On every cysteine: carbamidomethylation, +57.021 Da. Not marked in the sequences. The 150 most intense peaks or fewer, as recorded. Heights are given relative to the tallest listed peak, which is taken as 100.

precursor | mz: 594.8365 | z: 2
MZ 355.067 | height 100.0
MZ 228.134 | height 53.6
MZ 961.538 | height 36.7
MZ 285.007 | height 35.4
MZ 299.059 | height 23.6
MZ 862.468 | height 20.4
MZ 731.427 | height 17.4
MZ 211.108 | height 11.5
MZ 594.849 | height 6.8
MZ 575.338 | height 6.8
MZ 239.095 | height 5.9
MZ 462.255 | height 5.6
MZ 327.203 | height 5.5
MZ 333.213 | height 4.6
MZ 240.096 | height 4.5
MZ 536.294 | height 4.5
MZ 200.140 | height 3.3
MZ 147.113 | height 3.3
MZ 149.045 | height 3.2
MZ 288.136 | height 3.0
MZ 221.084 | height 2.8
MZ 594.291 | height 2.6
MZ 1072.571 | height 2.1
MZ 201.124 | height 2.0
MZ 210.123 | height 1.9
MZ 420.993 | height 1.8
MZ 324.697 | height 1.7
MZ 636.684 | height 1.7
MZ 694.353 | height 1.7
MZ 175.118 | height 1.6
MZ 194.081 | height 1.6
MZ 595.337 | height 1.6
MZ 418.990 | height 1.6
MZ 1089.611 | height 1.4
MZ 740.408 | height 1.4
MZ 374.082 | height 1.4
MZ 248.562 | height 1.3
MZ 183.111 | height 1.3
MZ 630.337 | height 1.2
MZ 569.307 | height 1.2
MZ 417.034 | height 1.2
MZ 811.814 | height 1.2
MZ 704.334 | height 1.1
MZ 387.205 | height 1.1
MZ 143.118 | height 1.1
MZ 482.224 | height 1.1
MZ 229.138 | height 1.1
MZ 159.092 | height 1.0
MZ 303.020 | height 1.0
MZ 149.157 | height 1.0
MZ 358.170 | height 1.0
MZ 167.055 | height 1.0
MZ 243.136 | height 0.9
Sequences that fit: {"VQVMGVIESVK": "near certain"}
Formula: C52H93N13O16S; Calculated monoisotopic mass: 1187.6584 Da; Intensity explained: 45%; Cleavages seen: 7 of 10; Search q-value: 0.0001; Taxon: Caenorhabditis elegans; Precursor neutral mass: 1187.658 Da
Peak identities:
228.134,b2
961.538,y9
862.468,y8
731.427,y7
211.108,b2-NH3
575.338,y5
462.255,y4
327.203,b3
333.213,y3
536.294,y10-H2O(2+)
200.140,a2
147.113,y1
288.136,VMG internal
1072.571,y10-NH3
210.123,b2-H2O
387.205,VMGV internal
229.138,b2 M+1
243.136,IE internal

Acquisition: Source species: Caenorhabditis elegans. Proteolysis: trypsin. MS/MS acquired on Q Exactive. The peak lists were processed by MaxQuant, which moves fragments of known charge to their 1+ m/z.